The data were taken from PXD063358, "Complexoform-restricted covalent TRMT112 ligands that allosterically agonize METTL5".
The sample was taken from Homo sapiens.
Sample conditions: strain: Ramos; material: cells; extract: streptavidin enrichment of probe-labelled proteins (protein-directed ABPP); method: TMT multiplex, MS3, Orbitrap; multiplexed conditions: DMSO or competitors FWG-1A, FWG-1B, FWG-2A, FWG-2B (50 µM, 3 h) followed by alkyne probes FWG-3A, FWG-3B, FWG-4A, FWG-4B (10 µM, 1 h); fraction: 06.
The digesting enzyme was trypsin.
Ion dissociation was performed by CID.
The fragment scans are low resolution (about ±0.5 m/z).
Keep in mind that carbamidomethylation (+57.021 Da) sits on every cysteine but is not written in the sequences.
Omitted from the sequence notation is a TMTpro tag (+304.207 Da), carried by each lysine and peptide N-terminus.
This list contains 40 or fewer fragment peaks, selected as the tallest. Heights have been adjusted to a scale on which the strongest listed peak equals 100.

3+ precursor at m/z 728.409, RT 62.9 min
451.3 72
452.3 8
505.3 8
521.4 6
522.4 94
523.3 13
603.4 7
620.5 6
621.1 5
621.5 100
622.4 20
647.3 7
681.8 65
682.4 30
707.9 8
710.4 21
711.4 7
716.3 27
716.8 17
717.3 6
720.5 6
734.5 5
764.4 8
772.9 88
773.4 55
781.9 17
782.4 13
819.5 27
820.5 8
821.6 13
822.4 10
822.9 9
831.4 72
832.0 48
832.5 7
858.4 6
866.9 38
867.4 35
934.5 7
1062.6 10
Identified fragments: 451.3 = y1 +K | 522.4 = y2 +A | 621.5 = y3 +V | 734.5 = y4 +I | 821.6 = y5 +S | 720.5 = b5 | 819.5 = b6 +V | 934.5 = b7 +D | 1062.6 = b8 +Q | 681.8 = b11++ +GNE | 781.9 = b13++ +SI | 831.4 = b14++ +V | 866.9 = b15++ +A | 603.4 = y3-H2O | 716.3 = b12-H2O++ | 772.9 = b13-H2O++ | 452.3 = y1 M+1 | 523.3 = y2 M+1 | 622.4 = y3 M+1 | 820.5 = b6 M+1
Rank 1: SIGSAVDQGNESIVAK (prob. 99%)
Mods: only the fixed ones
Share of listed intensity explained: 69%
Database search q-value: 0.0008
From protein: Rac GTPase-activating protein 1 (RACGAP1, Q9H0H5)
Protein's organism: Homo sapiens
Precursor neutral mass: 2182.205 Da
Residues the ladder does not order: S1-A5, G9-E11